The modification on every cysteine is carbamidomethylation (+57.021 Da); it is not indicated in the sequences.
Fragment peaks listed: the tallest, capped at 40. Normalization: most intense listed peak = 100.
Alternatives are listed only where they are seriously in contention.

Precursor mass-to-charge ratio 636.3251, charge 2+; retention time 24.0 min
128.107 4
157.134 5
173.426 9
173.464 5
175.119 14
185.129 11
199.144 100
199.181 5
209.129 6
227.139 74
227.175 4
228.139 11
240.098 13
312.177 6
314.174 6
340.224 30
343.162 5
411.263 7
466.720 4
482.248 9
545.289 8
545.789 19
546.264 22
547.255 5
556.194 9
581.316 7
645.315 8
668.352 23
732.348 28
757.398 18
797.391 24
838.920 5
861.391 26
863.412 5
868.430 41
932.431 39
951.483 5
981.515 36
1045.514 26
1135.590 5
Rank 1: [Acetyl]-AILAESVSM[Oxidation]HR
Confidence: likely, 80%
Peak annotations: {"199.144": "a2", "227.139": "b2", "868.430": "y8-CH4SO", "932.431": "y8", "981.515": "y9-CH4SO", "340.224": "b3", "732.348": "y6", "1045.514": "y9", "861.391": "y7", "797.391": "y7-CH4SO", "668.352": "y6-CH4SO", "175.119": "y1", "185.129": "internal LA", "482.248": "y4-CH4SO", "645.315": "y5", "411.263": "b4", "581.316": "y5-CH4SO", "312.177": "y2", "209.129": "b2-H2O", "314.174": "internal LAE", "157.134": "internal LA-CO", "199.181": "internal IL-CO", "227.175": "internal IL", "466.720": "y8 2+"}

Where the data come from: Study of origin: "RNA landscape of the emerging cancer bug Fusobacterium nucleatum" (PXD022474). Taxonomy: Fusobacterium nucleatum subsp. nucleatum ATCC 23726. Sample details: strain: ATCC 23726. Digestion protease: trypsin. Fragmentation: HCD; instrument: Orbitrap Fusion.